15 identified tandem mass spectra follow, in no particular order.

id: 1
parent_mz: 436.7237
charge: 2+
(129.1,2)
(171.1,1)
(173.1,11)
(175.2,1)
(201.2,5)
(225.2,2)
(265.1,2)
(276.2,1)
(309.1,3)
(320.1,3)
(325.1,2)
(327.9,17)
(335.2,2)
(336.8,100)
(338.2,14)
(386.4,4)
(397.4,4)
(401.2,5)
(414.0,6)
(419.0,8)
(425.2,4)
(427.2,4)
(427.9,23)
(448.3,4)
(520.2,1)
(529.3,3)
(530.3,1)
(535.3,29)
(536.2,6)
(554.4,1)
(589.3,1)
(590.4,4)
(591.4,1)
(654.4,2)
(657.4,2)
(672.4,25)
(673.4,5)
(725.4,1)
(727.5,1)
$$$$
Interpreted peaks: 175.2: y1 +R, 335.2: y2 +C[Carbamidomethyl], 448.3: y3 +L, 535.3: y4 +S, 672.4: y5 +H, 336.8: y5^2, 386.4: y6^2 +V, 201.2: b2 +TV, 338.2: b3 +H, 425.2: b4 +S, 327.9: y5-H2O^2, 320.1: b3-H2O, 173.1: a2, 427.9: p-H2O^2, 536.2: y4+i, 673.4: y5+i
Call: TVHSLC[Carbamidomethyl]R (99%)
Theoretical neutral mass: 871.4334 Da

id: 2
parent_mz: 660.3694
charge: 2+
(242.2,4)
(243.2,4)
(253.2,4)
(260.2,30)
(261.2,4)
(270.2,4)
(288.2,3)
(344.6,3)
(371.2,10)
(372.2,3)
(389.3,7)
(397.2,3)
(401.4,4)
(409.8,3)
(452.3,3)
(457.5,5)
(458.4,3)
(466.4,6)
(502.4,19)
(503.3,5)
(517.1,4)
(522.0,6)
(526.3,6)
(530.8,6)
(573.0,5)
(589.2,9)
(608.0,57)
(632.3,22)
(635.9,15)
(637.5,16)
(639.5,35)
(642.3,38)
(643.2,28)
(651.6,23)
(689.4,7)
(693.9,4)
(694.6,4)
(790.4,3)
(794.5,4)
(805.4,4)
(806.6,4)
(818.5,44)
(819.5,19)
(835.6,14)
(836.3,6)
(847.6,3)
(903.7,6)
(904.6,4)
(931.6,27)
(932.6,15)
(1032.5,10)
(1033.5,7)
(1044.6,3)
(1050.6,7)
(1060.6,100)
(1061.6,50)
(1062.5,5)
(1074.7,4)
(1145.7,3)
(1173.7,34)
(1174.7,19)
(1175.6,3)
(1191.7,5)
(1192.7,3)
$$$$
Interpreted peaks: 260.2: y2 +LK, 389.3: y3 +E, 502.4: y4 +I, 794.5: y6 +YE, 1050.6: y8 +QQ, 270.2: b2 +LR, 526.3: b4 +QQ, 689.4: b5 +Y, 818.5: b6 +E, 931.6: b7 +I, 1060.6: b8 +E, 1173.7: b9 +L, 243.2: y2-NH3, 371.2: y3-H2O, 1032.5: y8-H2O, 253.2: b2-NH3, 1145.7: a9, 651.6: p-H2O^2, 503.3: y4+i, 819.5: b6+i, 932.6: b7+i, 1061.6: b8+i, 1174.7: b9+i
Call: LRQQYEIELK (99%)
Theoretical neutral mass: 1318.7245 Da

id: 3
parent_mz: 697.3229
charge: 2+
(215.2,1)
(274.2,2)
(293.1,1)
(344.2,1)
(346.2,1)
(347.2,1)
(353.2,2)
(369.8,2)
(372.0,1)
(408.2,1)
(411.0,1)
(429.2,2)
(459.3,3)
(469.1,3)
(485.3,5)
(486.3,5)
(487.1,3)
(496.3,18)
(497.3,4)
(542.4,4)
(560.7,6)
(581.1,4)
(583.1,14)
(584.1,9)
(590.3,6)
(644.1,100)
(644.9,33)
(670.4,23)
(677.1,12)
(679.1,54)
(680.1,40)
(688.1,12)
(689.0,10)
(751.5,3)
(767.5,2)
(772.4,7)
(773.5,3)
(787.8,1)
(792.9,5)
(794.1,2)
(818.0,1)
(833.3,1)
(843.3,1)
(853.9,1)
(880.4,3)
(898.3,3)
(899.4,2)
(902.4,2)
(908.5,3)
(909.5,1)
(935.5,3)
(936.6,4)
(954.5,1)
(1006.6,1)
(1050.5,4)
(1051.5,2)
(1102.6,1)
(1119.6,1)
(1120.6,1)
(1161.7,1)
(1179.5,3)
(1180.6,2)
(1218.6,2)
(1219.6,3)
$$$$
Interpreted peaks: 496.3: y4, 772.4: y6 +EF, 935.5: y7 +Y, 1050.5: y8 +D, 1179.5: y9 +E, 590.3: y9^2, 459.3: b4, 751.5: b6 +YE, 898.3: b7 +F, 1219.6: b10 +PSH, 880.4: b7-H2O, 688.1: p-H2O^2, 497.3: y4+i, 773.5: y6+i, 1051.5: y8+i, 1180.6: y9+i
Call: TLEDYEFPSHR (90%)
Theoretical neutral mass: 1392.6310 Da

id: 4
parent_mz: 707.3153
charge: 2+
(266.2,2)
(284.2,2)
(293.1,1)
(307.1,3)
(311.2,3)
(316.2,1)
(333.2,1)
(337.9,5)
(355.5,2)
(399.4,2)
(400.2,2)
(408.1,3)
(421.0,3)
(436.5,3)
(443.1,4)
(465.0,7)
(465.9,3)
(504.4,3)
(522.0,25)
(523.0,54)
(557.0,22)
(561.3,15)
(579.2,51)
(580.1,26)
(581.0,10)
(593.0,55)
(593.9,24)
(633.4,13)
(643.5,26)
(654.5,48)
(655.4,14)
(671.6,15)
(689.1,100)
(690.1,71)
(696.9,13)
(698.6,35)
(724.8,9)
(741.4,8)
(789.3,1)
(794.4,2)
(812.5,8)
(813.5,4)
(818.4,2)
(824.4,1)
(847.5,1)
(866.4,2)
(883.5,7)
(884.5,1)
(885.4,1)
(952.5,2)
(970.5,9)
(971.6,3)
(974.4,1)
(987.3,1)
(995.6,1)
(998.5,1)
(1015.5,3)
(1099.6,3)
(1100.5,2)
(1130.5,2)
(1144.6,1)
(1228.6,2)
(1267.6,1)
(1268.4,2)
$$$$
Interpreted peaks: 399.4: y3 +DHK, 741.4: y6 +DNL, 812.5: y7 +A, 883.5: y8 +A, 970.5: y9 +S, 1099.6: y10 +E, 1228.6: y11 +E, 1015.5: b10, 1267.6: b12 +DH, 266.2: y2-H2O, 866.4: y8-NH3, 952.5: y9-H2O, 698.6: p-H2O^2, 813.5: y7+i, 971.6: y9+i, 1100.5: y10+i
Call: ANEESAADNLDHK (90%)
Theoretical neutral mass: 1412.6168 Da

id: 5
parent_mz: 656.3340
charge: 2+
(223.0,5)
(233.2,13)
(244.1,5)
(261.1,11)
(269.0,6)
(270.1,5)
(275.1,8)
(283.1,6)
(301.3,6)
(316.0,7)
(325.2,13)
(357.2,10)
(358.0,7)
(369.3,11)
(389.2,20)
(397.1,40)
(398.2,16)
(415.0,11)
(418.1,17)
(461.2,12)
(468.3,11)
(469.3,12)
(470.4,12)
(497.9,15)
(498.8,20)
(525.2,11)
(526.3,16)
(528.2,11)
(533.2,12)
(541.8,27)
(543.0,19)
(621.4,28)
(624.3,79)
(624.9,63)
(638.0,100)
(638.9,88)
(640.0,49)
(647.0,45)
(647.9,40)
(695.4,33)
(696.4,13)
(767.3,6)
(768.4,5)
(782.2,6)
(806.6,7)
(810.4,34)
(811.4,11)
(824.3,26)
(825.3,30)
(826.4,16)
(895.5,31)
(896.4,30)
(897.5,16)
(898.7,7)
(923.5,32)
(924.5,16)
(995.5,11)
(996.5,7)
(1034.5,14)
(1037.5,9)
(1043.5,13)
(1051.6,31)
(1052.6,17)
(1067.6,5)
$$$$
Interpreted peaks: 275.1: y2 +KK, 461.2: y4 +GE, 624.3: y5 +Y, 695.4: y6 +A, 810.4: y7 +D, 923.5: y8 +L, 1051.6: y9 +Q, 526.3: y9^2, 261.1: b2 +M[Oxidation]I, 389.2: b3 +Q, 1037.5: b9, 1034.5: y9-NH3, 233.2: a2, 647.0: p-H2O^2, 696.4: y6+i, 811.4: y7+i, 924.5: y8+i, 1052.6: y9+i
Call: M[Oxidation]IQLDAYGEKK (99%)
Theoretical neutral mass: 1310.6540 Da

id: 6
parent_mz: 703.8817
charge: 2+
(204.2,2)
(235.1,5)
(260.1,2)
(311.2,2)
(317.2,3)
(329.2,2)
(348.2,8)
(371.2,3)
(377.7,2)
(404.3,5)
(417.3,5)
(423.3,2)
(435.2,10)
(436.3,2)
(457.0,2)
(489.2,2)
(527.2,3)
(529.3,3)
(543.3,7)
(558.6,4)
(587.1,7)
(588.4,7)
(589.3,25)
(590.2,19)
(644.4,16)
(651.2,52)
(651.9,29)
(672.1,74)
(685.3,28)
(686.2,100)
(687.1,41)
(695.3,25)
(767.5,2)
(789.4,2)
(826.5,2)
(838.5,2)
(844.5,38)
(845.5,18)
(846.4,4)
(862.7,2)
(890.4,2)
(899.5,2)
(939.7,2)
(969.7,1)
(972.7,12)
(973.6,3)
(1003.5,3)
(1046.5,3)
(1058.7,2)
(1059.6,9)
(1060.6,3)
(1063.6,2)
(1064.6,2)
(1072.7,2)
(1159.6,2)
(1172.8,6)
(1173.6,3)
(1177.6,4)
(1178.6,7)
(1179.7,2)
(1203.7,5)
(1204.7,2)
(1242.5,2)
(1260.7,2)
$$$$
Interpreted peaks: 204.2: y2 +GK, 317.2: y3 +I, 404.3: y4 +S, 844.5: y8, 972.7: y9 +K, 1059.6: y10 +S, 1172.8: y11 +L, 587.1: y11^2, 235.1: b2 +SM[Oxidation], 348.2: b3 +L, 435.2: b4 +S, 789.4: b7 +KPE, 890.4: b8 +T, 1003.5: b9 +L, 1203.7: b11 +SI, 1260.7: b12 +G, 826.5: y8-H2O, 417.3: b4-H2O, 1072.7: b10-H2O, 436.3: b4+i, 845.5: y8+i, 973.6: y9+i, 1060.6: y10+i, 1204.7: b11+i
Call: SM[Oxidation]LSKPETLSIGK (99%)
Theoretical neutral mass: 1405.7487 Da

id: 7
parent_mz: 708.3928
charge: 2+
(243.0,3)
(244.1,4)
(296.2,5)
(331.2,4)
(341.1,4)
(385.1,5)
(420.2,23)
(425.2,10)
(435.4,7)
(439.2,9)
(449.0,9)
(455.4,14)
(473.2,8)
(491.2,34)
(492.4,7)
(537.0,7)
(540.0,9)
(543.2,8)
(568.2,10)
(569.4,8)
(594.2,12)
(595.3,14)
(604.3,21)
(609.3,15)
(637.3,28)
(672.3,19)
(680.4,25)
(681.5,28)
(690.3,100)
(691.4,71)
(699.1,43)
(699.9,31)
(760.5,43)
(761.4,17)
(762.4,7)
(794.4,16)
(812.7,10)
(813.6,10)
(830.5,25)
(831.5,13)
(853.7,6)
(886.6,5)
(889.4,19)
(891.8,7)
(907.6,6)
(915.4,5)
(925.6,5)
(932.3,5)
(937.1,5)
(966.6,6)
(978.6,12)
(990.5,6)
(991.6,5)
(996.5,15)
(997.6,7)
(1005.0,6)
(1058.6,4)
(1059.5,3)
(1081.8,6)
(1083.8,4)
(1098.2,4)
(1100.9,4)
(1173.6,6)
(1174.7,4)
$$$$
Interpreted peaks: 420.2: y3 +SWK, 491.2: y4 +A, 604.3: y5 +L, 830.5: y7 +IL, 1058.6: y9 +DI, 1173.6: y10 +D, 243.0: b2 +EI, 473.2: b4 +DD, 996.5: b9, 568.2: b5-H2O, 681.5: b6-H2O, 794.4: b7-H2O, 907.6: b8-H2O, 978.6: b9-H2O, 492.4: y4+i, 831.5: y7+i, 997.6: b9+i, 1174.7: y10+i
Call: EIDDIILLASWK (99%)
Theoretical neutral mass: 1414.7708 Da

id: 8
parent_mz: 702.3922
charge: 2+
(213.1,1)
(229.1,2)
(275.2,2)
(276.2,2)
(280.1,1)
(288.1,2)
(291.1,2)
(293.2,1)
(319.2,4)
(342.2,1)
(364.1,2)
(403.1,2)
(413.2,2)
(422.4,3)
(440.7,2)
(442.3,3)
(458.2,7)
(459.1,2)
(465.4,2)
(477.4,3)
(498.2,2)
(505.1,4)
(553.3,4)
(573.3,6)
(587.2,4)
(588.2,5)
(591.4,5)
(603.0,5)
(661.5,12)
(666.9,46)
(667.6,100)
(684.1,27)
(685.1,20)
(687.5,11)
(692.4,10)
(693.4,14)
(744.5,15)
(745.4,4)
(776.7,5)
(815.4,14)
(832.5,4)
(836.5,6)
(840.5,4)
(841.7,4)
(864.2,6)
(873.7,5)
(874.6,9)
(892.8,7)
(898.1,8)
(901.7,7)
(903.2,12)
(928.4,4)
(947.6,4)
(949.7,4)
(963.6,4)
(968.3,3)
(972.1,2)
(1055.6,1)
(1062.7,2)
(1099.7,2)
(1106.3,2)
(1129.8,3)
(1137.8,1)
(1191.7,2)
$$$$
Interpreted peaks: 275.2: y2 +KK, 422.4: y3 +F, 836.5: y7, 949.7: y8 +L, 1062.7: y9 +L, 693.4: p-H2O^2
Call: VLELLDSPDFKK (90%)
Theoretical neutral mass: 1402.7708 Da

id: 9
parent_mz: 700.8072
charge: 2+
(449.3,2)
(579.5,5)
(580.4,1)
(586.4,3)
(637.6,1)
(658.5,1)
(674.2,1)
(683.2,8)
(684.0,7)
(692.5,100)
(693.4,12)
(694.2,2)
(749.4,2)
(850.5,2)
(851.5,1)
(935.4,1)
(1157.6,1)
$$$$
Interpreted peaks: 449.3: y4, 586.4: y5 +H, 850.5: y7 +TY, 579.5: y10^2 +GSY, 935.4: b8-NH3, 851.5: y7+i
Call: QDGSYTYHSTNK (90%)
Theoretical neutral mass: 1399.6004 Da

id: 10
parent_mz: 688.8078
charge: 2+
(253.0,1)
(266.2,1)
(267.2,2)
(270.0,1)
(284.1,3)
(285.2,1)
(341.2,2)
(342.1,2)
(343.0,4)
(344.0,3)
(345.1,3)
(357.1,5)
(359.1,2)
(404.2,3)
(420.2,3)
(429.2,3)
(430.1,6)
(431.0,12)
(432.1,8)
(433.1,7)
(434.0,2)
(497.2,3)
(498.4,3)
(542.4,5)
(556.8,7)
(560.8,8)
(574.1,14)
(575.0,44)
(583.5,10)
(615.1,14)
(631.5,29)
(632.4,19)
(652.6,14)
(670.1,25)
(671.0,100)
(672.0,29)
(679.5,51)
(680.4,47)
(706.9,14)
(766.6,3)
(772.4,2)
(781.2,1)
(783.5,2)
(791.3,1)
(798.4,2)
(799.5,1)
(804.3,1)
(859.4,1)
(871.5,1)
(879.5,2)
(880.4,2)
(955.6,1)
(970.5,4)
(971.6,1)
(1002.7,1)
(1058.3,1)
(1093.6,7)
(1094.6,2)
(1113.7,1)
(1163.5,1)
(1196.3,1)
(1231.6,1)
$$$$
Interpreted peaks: 284.1: y2 +HK, 798.4: y7, 970.5: y9 +GD, 631.5: y11^2 +YQ, 879.5: b8, 1093.6: b10 +VD, 267.2: y2-NH3, 679.5: p-H2O^2, 799.5: y7+i, 971.6: y9+i, 1094.6: b10+i
Call: DYQGDGKDVDHK (90%)
Theoretical neutral mass: 1375.6004 Da

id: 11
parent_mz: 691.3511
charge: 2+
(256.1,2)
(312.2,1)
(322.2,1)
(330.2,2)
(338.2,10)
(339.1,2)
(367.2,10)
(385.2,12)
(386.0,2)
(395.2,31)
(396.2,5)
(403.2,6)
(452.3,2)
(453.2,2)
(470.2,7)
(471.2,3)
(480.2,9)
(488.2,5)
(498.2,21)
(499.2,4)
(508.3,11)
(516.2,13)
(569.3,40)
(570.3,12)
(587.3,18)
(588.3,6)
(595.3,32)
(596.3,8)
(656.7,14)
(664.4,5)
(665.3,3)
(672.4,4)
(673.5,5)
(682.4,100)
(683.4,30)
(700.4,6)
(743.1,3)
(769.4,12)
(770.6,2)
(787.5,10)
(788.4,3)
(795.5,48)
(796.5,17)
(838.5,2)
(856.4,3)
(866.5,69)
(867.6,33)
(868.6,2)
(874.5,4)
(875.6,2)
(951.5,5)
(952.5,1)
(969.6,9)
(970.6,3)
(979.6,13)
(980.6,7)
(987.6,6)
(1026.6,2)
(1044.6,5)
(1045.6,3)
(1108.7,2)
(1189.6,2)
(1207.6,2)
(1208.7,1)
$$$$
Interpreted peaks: 338.2: y2 +YR, 395.2: y3 +G, 508.3: y4 +L, 595.3: y5 +S, 795.5: y7 +IS, 866.5: y8 +A, 979.6: y9 +I, 1108.7: y10 +E, 403.2: b4, 516.2: b5 +I, 587.3: b6 +A, 700.4: b7 +I, 787.5: b8 +S, 874.5: b9 +S, 987.6: b10 +L, 1044.6: b11 +G, 1207.6: b12 +Y, 664.4: y6-H2O, 256.1: b3-H2O, 385.2: b4-H2O, 498.2: b5-H2O, 569.3: b6-H2O, 769.4: b8-H2O, 856.4: b9-H2O, 969.6: b10-H2O, 1026.6: b11-H2O, 1189.6: b12-H2O, 488.2: a5, 672.4: a7, 386.0: b4-H2O+i, 396.2: y3+i, 499.2: b5-H2O+i, 570.3: b6-H2O+i, 588.3: b6+i, 596.3: y5+i, 770.6: b8-H2O+i, 788.4: b8+i, 796.5: y7+i, 867.6: y8+i, 875.6: b9+i, 980.6: y9+i, 1045.6: b11+i, 1208.7: b12+i
Call: EGSEIAISSLGYR (99%)
Theoretical neutral mass: 1380.6885 Da

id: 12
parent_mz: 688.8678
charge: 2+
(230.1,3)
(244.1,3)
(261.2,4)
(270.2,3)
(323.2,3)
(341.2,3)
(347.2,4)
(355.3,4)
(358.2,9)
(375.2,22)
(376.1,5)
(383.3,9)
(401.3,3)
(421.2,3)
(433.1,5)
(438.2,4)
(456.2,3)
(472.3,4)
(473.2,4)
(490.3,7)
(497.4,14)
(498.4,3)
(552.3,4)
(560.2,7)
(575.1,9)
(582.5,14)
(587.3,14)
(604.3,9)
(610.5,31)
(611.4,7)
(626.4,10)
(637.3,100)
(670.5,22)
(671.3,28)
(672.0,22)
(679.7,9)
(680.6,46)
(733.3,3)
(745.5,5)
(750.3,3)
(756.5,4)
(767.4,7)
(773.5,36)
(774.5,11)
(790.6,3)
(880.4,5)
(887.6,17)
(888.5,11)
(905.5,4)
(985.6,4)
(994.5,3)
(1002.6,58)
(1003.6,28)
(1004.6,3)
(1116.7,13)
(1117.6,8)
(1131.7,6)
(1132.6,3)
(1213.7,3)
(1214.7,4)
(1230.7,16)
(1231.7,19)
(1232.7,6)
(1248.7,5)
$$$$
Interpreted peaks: 261.2: y2 +NK, 375.2: y3 +N, 490.3: y4 +D, 604.3: y5 +N, 767.4: y6 +Y, 880.4: y7 +L, 994.5: y8 +N, 270.2: b2 +RL, 383.3: b3 +L, 497.4: b4 +N, 610.5: b5 +L, 773.5: b6 +Y, 887.6: b7 +N, 1002.6: b8 +D, 1116.7: b9 +N, 1230.7: b10 +N, 244.1: y2-NH3, 358.2: y3-NH3, 472.3: y4-H2O, 587.3: y5-NH3, 750.3: y6-NH3, 756.5: b6-NH3, 985.6: b8-NH3, 1213.7: b10-NH3, 355.3: a3, 582.5: a5, 745.5: a6, 679.7: p-H2O^2, 376.1: y3+i, 498.4: b4+i, 611.4: b5+i, 774.5: b6+i, 888.5: b7+i, 1003.6: b8+i, 1117.6: b9+i
Call: RLLNLYNDNNK (99%)
Theoretical neutral mass: 1375.7208 Da

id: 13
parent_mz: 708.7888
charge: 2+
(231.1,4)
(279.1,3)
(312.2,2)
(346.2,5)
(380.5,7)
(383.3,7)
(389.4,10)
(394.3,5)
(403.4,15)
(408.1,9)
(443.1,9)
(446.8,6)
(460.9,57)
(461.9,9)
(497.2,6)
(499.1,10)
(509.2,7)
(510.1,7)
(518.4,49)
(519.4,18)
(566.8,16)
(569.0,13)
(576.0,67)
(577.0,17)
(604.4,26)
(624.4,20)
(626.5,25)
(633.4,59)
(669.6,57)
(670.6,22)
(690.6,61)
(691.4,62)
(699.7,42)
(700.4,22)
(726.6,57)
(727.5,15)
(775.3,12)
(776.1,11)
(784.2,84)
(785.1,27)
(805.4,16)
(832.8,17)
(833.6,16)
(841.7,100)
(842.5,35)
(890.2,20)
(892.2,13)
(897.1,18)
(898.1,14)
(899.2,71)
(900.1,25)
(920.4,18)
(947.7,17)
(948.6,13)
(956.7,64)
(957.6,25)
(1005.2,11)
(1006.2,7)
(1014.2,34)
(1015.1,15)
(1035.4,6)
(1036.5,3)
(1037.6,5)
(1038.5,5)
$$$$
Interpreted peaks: 842.5: y7, 956.7: y8 +N, 346.2: b3 +GKC[Carbamidomethyl], 775.3: b7-NH3, 699.7: p-H2O^2, 957.6: y8+i
Call: GKC[Carbamidomethyl]DNC[Carbamidomethyl]GM[Oxidation]FSPK (90%)
Theoretical neutral mass: 1415.5632 Da

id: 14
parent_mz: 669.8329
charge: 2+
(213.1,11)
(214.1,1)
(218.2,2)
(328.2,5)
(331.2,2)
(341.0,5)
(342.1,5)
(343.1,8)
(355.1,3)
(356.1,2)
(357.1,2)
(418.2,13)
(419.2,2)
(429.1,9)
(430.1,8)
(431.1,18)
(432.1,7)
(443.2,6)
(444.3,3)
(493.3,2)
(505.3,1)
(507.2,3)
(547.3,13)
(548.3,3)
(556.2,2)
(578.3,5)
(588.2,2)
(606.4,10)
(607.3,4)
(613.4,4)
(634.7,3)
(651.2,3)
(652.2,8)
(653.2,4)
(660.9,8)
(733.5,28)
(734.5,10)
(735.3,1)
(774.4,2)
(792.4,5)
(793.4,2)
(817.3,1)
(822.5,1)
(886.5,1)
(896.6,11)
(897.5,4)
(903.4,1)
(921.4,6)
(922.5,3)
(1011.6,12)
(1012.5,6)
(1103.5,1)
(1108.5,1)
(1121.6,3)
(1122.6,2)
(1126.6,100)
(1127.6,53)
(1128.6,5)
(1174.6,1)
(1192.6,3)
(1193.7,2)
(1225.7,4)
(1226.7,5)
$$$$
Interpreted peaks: 218.2: y2 +AK, 331.2: y3 +L, 418.2: y4 +S, 547.3: y5 +E, 733.5: y6 +W, 896.6: y7 +Y, 1011.6: y8 +D, 1126.6: y9 +D, 1225.7: y10 +V, 613.4: y10^2, 213.1: b2 +IV, 328.2: b3 +D, 443.2: b4 +D, 606.4: b5 +Y, 792.4: b6 +W, 921.4: b7 +E, 1121.6: b9 +SL, 1192.6: b10 +A, 774.4: b6-H2O, 903.4: b7-H2O, 1174.6: b10-H2O, 660.9: p-H2O^2, 419.2: y4+i, 548.3: y5+i, 607.3: b5+i, 734.5: y6+i, 793.4: b6+i, 897.5: y7+i, 922.5: b7+i, 1012.5: y8+i, 1122.6: b9+i, 1127.6: y9+i, 1193.7: b10+i
Call: IVDDYWESLAK (99%)
Theoretical neutral mass: 1337.6503 Da

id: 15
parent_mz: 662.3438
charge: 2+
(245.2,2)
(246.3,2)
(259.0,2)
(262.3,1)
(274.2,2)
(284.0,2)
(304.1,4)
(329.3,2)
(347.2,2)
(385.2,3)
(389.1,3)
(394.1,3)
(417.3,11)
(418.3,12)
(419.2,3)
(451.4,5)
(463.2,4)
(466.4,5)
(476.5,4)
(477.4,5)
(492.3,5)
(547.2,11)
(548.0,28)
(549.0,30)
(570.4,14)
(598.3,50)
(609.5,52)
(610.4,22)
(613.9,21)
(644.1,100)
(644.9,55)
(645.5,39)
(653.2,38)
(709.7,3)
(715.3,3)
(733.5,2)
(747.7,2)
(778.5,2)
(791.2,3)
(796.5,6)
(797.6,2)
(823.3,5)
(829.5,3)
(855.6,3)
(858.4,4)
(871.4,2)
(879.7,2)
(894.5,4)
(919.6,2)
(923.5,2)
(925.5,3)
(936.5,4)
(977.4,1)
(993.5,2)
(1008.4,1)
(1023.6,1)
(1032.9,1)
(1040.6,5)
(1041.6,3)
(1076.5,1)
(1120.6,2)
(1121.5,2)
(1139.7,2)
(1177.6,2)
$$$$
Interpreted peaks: 466.4: y4, 796.5: y7 +SKD, 925.5: y8 +E, 463.2: y8^2, 1040.6: y9 +D, 570.4: y10^2 +V, 858.4: b8, 1120.6: b10 +YV, 1177.6: b11 +G, 778.5: y7-H2O, 653.2: p-H2O^2, 797.6: y7+i, 1041.6: y9+i
Call: IAVDESKDYVGK (90%)
Theoretical neutral mass: 1322.6718 Da

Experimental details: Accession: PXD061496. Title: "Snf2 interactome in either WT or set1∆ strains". Sample organism: Saccharomyces cerevisiae. Proteins were digested with trypsin. Instrument for these spectra: Orbitrap Fusion. MS2 resolution: low (0.5 m/z tolerance).